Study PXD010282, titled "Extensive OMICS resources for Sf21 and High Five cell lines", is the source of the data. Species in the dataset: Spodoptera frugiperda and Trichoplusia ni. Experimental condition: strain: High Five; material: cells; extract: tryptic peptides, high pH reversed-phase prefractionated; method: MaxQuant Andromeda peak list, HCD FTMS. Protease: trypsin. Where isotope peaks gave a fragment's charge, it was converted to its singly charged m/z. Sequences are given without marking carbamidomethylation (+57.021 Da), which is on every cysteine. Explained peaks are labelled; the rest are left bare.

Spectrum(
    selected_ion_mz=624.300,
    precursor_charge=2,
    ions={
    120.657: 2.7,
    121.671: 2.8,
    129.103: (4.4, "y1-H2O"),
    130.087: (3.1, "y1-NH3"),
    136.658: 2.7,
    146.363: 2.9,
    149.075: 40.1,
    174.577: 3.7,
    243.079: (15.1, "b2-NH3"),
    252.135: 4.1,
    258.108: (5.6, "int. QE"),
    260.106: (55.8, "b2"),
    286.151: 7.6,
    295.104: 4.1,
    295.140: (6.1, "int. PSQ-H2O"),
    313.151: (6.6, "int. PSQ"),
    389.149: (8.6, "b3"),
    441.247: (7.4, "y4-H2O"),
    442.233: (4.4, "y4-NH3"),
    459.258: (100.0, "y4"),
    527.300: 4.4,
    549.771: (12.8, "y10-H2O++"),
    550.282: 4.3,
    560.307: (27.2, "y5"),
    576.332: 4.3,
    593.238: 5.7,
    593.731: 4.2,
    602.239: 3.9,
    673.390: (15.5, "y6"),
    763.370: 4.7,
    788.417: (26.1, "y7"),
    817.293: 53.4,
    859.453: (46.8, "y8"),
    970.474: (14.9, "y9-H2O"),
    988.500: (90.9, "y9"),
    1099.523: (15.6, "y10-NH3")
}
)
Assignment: MQEADITPSQK - 99%
Modified residues: none | Molecular formula: C51H86N14O20S | Share of listed intensity explained: 75% | Backbone bonds with an ion: 6 of 10 | Organism: Trichoplusia ni